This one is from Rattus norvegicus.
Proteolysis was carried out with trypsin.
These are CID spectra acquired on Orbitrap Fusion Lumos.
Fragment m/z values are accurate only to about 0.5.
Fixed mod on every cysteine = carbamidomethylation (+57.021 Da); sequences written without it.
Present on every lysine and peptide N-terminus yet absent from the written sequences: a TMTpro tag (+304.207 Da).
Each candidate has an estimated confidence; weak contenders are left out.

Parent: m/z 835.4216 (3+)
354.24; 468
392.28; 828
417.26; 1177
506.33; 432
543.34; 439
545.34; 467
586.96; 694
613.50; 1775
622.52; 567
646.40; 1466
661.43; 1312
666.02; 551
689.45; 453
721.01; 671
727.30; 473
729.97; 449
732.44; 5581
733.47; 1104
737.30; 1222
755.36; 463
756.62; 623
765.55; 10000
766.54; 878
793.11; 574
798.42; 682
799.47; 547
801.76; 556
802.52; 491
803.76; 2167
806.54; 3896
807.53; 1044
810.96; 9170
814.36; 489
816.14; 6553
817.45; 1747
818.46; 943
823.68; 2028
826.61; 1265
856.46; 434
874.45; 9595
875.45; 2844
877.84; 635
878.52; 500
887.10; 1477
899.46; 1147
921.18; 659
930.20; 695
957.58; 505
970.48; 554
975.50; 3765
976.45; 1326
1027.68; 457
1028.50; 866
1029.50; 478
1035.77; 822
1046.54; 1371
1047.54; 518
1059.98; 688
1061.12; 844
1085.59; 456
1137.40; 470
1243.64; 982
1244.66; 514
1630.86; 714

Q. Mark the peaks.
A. {"765.55": "b(13)(2+)", "874.45": "y(8)", "816.14": "b(14)(2+)", "732.44": "b(5)", "975.50": "y(9)", "875.45": "y(8)+i", "887.10": "y(17)(2+)", "646.40": "y(6)", "1046.54": "y(10)", "976.45": "y(9)+i", "661.43": "b(4)", "417.26": "y(4)", "733.47": "b(5)+i", "1243.64": "b(10) or y(12)-H2O", "1028.50": "y(10)-H2O", "392.28": "b(1)", "1035.77": "b(18)-H2O(2+)", "1630.86": "b(14)", "930.20": "b(16)(2+)", "721.01": "b(12)-H2O(2+)", "921.18": "b(16)-H2O(2+)", "756.62": "b(13)-H2O(2+)", "666.02": "b(11)(2+)", "1047.54": "y(10)+i", "957.58": "b(7)", "545.34": "y(5)", "1085.59": "b(8)", "729.97": "b(12)(2+)", "856.46": "y(8)-H2O"}

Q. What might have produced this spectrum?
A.
#1 SPTAAPQQSASQATPMTQGQGR [very strong]

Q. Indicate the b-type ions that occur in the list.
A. b1, b4, b5, b7, b8, b11, b12, b13, b14 and b16.

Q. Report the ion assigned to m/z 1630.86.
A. At m/z 1630.86: b(14), corresponding to the first 14 residues (SPTAAPQQSASQAT), charge 1+.

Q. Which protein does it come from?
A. Synapsin-1 (Syn1, P09951), residues 508 to 529.